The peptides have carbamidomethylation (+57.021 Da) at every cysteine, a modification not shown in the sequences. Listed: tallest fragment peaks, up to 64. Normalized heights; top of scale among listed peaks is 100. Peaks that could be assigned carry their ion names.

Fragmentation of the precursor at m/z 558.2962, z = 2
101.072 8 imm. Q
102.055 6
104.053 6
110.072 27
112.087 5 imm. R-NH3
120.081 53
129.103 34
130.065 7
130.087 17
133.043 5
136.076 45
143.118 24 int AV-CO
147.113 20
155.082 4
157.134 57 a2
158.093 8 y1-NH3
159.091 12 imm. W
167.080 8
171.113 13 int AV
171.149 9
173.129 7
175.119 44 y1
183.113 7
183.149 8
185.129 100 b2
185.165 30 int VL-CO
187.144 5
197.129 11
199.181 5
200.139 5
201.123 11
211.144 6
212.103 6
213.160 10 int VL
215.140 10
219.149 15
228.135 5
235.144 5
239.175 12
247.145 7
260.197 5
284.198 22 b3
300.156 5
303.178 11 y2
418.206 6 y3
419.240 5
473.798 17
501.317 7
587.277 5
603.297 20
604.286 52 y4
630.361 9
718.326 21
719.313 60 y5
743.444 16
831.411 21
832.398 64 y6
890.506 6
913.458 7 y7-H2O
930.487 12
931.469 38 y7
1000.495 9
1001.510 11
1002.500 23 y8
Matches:
  LAVLDWN(+0.98)QR	0.75
  LAVLDWNQ(+0.98)R	0.25
Positional isomers that this scan does not fully resolve.
Protein's organism: Homo sapiens

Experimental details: This one is from Homo sapiens. Recorded for this sample: material: liver tissue; method: LC-MS/MS, Q Exactive HF. Proteins were subjected to digestion with trypsin. Frag. method: HCD.